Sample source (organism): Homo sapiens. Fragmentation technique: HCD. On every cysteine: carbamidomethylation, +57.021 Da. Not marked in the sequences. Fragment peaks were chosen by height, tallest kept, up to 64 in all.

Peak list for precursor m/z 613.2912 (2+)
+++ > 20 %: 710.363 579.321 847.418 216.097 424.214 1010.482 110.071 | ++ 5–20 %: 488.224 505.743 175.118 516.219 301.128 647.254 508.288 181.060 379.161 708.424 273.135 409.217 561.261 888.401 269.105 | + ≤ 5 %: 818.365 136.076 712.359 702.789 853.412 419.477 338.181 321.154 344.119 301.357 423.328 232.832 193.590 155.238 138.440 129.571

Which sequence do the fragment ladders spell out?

With a charge of 2+, the precursor at m/z 613.2912 amounts to 1224.568 Da as a neutral molecule.

y ions in order from the C-terminus, measured from water plus a proton (19.018):
y1 175.118: +156.100 = R
y2 338.181: +163.063 = Y
y3 409.217: +71.036 = A
y4 508.288: +99.071 = V
y5 579.321: +71.033 = A
y6 710.363: +131.042 = M
y7 847.418: +137.055 = H
y8 1010.482: +163.064 = Y
From the last y ion to the intact peptide (MH+): 215.09 = a gap (could be N + T, or Q + S, in either order)

Series: b; read from: N-terminus; start: a proton (1.007):
b2 216.097: +215.090 = a gap (could be N + T, or Q + S, in either order)
b3 379.161: +163.064 = Y
b4 516.219: +137.058 = H
b5 647.254: +131.035 = M
b? 888.401: +241.147 = a gap (could be L/I + Q, in either order)
Difference between MH+ less water and the last b ion: 319.16 = a gap (could be R + Y, in either order)

Together the steps give <gap 215.090>YHMAVAYR, with each open stretch written as its mass.

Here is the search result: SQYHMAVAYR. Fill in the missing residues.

The gap of 215.090 is SQ, calculated 215.091.
Whole peptide: calculated 1224.571 Da, measured 1224.568.

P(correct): 99%
Interpreted peaks:
110.071: immonium H
136.076: immonium Y
175.118: y1
216.097: b2
269.105: internal-HM
273.135: internal-YH-CO
301.128: internal-YH
321.154: y2-NH3
338.181: y2
379.161: b3
409.217: y3
424.214: y7^2
488.224: a4
505.743: y8^2
508.288: y4
516.219: b4
561.261: y9-NH3^2
579.321: y5
647.254: b5
710.363: y6
847.418: y7
888.401: b8
1010.482: y8